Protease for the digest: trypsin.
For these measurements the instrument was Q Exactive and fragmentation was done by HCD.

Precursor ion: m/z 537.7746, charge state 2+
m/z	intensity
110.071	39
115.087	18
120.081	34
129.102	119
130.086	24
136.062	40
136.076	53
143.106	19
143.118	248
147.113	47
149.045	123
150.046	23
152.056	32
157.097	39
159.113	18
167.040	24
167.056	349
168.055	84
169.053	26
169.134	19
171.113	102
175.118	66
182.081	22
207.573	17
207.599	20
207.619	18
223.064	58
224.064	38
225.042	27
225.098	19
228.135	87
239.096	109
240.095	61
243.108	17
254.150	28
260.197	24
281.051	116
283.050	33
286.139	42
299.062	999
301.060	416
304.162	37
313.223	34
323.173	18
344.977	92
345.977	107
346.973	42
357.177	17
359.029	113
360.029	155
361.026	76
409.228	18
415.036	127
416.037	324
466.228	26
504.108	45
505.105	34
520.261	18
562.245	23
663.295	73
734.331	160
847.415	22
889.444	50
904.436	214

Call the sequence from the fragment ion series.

For the precursor at m/z 537.7746 in charge state 2+, the neutral mass is 1073.535 Da.

y series read C-terminus first; origin at water plus a proton (19.018):
y1 175.118: +156.100 = R
y2 304.162: +129.044 = E
y4 562.245: +258.083 = a gap consistent with E + E
y5 663.295: +101.050 = T
y6 734.331: +71.036 = A
y7 847.415: +113.084 = L/I
y8 904.436: +57.021 = G
From the last y ion to the whole peptide (MH+): 170.11 = tentatively A + V, or G + L/I, order unknown

With a proton (1.007) as the starting point, the b ladder from the N-terminus reads:
b2 171.113: +170.106 = tentatively A + V, or G + L/I, order unknown
b3 228.135: +57.022 = G

Result: <170.106>GLAT<258.083>ER, incomplete where a mass is shown. Leu and Ile weigh the same, so both are written L.

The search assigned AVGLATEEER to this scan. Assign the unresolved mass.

170.106 = AV (calculated 170.106)
258.083 = EE (calculated 258.085)
Its calculated mass is 1073.535 Da, and the precursor gives 1073.535.

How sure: 0.99
Interpreted peaks: 143.118 = a2, 171.113 = b2, 175.118 = y1, 228.135 = b3, 304.162 = y2, 562.245 = y4, 663.295 = y5, 734.331 = y6, 847.415 = y7, 904.436 = y8